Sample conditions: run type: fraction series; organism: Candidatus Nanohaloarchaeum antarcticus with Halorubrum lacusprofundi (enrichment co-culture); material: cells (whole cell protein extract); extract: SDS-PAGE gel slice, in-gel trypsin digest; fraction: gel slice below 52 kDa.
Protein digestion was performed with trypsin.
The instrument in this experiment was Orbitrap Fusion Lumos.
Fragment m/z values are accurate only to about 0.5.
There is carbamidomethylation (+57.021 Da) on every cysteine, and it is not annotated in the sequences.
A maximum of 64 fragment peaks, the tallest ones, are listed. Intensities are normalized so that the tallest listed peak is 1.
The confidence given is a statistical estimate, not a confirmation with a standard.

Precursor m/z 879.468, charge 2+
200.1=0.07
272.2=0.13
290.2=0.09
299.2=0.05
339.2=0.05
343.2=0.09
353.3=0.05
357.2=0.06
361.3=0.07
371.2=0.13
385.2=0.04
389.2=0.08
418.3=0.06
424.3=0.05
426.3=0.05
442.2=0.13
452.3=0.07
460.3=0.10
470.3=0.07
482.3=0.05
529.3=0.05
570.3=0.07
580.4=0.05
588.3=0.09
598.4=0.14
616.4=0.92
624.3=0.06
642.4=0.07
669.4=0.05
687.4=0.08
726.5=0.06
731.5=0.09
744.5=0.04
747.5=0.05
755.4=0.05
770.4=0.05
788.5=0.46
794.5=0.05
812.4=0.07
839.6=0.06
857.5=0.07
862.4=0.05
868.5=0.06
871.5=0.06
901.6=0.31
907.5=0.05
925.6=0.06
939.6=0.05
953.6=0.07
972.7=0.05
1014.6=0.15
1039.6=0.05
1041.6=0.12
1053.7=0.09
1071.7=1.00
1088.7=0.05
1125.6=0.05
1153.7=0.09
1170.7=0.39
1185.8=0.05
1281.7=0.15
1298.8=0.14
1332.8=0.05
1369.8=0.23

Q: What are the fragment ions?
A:
| m/z | ion |
|---|---|
| 418.3 | y4 |
| 616.4 | y6 |
| 731.5 | y7 |
| 788.5 | y8 |
| 901.6 | y9 |
| 1014.6 | y10 |
| 1071.7 | y11 |
| 1170.7 | y12 |
| 1298.8 | y13 |
| 1369.8 | y14 |
| 290.2 | b3 |
| 389.2 | b4 |
| 460.3 | b5 |
| 588.3 | b6 |
| 687.4 | b7 |
| 744.5 | b8 |
| 857.5 | b9 |
| 343.2 | y3-H2O |
| 598.4 | y6-H2O |
| 770.4 | y8-H2O |
| 1053.7 | y11-H2O |
| 1153.7 | y12-NH3 |
| 1281.7 | y13-NH3 |
| 272.2 | b3-H2O |
| 371.2 | b4-H2O |
| 442.2 | b5-H2O |
| 570.3 | b6-H2O |
| 669.4 | b7-H2O |
| 839.6 | b9-H2O |
| 953.6 | b10-NH3 |
| 1125.6 | b12-NH3 |

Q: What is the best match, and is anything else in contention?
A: SDSVAQVGLLGDPTGTIK [confident, 99%]

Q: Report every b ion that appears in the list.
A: b3, b4, b5, b6, b7, b8 and b9.

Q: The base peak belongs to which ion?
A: The ion y11 gives the peak at m/z 1071.7; it corresponds to the last 11 residues (GLLGDPTGTIK), charge 1+.

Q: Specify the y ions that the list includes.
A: y4, y6, y7, y8, y9, y10, y11, y12, y13 and y14.